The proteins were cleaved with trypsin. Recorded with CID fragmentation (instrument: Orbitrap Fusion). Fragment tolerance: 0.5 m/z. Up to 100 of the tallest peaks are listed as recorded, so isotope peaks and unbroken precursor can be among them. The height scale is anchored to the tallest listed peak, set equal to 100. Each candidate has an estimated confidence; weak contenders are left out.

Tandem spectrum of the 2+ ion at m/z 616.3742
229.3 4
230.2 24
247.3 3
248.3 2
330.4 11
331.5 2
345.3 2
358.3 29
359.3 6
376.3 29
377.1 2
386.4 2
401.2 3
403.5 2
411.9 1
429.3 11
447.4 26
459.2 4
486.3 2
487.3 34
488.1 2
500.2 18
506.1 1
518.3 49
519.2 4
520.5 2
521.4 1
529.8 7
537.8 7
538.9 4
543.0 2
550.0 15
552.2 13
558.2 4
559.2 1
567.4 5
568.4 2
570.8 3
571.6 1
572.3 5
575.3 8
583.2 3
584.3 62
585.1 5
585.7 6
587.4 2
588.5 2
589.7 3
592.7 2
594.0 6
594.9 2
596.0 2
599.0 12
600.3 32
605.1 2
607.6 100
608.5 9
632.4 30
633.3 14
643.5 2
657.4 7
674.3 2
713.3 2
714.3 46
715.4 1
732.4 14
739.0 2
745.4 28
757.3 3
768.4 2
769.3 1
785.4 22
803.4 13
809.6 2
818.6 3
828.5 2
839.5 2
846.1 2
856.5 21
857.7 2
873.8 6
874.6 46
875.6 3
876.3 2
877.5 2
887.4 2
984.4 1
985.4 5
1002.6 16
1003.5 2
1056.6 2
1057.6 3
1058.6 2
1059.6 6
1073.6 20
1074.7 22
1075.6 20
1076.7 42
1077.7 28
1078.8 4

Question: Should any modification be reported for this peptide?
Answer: Affirmative: a TMT 6/10/11-plex tag on the N-terminus and a TMT 6/10/11-plex tag on K7.

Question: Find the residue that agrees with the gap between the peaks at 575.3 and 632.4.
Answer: Observed difference: 57.1. Matching residue: glycine (G). Residue mass: 57.0.

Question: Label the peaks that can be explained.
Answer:
376.3 → y(1)
447.4 → y(2)
575.3 → y(3)
632.4 → y(4)
745.4 → y(5)
874.6 → y(6)
358.3 → b(1)
487.3 → b(2)
600.3 → b(3)
657.4 → b(4)
785.4 → b(5)
856.5 → b(6)
429.3 → y(2)-H2O
459.2 → a(2)
572.3 → a(3)
828.5 → a(6)
607.6 → prec-H2O^2
488.1 → b(2) 13C
633.3 → y(4) 13C
857.7 → b(6) 13C
875.6 → y(6) 13C

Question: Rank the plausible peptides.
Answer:
1) [TMT6plex]-QELGQAK[TMT6plex] [99%]

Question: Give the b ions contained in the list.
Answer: b1, b2, b3, b4, b5 and b6.

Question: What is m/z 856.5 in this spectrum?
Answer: m/z 856.5: b(6), the first 6 residues (QELGQA), charge 1+.

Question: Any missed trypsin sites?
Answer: Zero missed sites.

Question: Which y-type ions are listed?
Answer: y1, y2, y3, y4, y5 and y6.